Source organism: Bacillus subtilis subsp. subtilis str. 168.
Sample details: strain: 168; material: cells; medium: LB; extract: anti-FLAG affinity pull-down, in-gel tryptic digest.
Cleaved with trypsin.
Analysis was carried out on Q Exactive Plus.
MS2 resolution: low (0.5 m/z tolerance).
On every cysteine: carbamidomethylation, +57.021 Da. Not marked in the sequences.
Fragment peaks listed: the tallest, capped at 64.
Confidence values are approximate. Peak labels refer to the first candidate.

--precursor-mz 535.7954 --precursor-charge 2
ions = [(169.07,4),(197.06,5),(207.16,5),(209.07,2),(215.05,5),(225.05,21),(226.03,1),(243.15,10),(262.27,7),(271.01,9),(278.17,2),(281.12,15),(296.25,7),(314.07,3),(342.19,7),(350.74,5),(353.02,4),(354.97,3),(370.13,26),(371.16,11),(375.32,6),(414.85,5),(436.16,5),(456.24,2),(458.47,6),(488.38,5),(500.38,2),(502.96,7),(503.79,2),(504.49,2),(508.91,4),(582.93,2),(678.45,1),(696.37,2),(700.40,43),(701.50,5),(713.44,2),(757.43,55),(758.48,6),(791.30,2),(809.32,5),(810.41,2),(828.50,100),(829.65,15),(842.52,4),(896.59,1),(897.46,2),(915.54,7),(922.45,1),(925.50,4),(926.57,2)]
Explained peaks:
828.50 y8
757.43 y7
700.40 y6
225.05 b2-H2O
829.65 y8 13C
243.15 b2
915.54 y9
262.27 y2
296.25 b3-H2O
375.32 y3
758.48 y7 13C
458.47 y9(2+)
414.85 y8(2+)
350.74 y6(2+)
809.32 b8
488.38 y4
701.50 y6 13C
314.07 b3
696.37 b7
897.46 y9-H2O
896.59 b9
ID: (ac)-ISAGPDLISR
Confidence: more likely than not, 65%
Other candidates: another sequence or form (less likely, 35%)
Precursor neutral mass: 1069.576 Da